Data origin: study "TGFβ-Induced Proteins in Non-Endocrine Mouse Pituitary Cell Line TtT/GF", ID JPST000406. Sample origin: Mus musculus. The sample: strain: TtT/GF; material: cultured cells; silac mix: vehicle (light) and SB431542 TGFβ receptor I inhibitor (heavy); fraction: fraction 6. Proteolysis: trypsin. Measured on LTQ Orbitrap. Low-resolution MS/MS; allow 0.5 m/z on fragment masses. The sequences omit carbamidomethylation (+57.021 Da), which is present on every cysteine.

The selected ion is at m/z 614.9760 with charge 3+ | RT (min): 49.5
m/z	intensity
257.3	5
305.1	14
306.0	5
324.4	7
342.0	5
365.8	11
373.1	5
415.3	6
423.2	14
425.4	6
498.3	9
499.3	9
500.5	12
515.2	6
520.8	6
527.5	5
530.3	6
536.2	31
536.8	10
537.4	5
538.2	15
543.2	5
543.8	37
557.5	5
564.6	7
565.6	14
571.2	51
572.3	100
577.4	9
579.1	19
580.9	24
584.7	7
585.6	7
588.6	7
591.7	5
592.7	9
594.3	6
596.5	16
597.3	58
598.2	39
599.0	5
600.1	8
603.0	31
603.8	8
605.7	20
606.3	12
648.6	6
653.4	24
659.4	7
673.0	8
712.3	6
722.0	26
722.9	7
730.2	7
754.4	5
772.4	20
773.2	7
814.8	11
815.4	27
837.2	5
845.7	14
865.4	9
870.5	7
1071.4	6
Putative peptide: LTWHAYPEDAENK(+6)EK(+6)
Match probability: 99%
Calculated monoisotopic mass: 1841.8987 Da; Precursor mass error: +4.1 ppm; Source protein: Chromobox protein homolog 5 (Cbx5, Q61686); Location: 172-186; Order not fixed by the main ion series: P7-E8, N12-K15
Fragment assignments: 305.1 [b5^2], 365.8 [y6^2], 423.2 [y7^2], 530.3 [y4], 536.2 [y9^2], 538.2 [b4], 543.8 [y13^3], 557.5 [b9^2], 577.4 [y14^3], 592.7 [b10^2], 653.4 [y11^2], 659.4 [y5], 712.3 [y6-H2O], 722.0 [y12^2], 754.4 [b6-H2O], 772.4 [b6], 773.2 [b6 M+1], 815.4 [y13^2], 865.4 [y14^2], 1071.4 [y9]